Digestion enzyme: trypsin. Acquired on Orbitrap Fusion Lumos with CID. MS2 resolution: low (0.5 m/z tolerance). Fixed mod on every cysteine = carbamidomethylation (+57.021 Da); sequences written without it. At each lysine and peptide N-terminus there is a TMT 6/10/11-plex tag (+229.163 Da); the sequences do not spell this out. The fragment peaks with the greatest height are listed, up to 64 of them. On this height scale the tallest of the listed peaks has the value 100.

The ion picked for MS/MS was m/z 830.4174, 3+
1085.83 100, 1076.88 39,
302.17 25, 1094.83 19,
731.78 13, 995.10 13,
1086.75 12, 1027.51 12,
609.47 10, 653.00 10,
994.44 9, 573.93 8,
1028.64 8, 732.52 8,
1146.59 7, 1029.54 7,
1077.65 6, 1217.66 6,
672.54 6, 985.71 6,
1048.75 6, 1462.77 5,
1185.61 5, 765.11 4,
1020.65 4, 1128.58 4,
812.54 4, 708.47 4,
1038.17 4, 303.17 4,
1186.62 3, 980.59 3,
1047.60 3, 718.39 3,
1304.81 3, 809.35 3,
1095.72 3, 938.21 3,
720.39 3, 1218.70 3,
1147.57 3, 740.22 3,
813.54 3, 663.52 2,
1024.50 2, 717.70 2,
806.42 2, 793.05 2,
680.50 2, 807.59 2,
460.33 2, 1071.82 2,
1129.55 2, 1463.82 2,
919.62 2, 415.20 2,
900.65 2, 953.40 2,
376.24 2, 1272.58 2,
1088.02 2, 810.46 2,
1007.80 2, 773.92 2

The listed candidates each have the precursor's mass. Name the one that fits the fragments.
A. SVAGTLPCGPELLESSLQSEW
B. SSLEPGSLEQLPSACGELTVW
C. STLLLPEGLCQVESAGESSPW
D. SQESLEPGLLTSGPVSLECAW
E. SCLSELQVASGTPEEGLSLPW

Answer: E
Tally of matched b and y ions: 0 for A, 1 for B, 2 for C, 3 for D and 14 for E.

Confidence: 99%
Marked peaks:
302.17 y2
415.20 y3
1027.51 y9
1185.61 y11
1272.58 y12
806.42 b5
919.62 b6
1047.60 b7
1146.59 b8
573.93 b8++
1217.66 b9
609.47 b9++
1304.81 b10
653.00 b10++
1462.77 b12
731.78 b12++
938.21 b16++
994.44 b17++
1038.17 b18++
1094.83 b19++
1085.83 b19-H2O++
1028.64 y9 isotope
1147.57 b8 isotope
1186.62 y11 isotope
1218.70 b9 isotope
1463.82 b12 isotope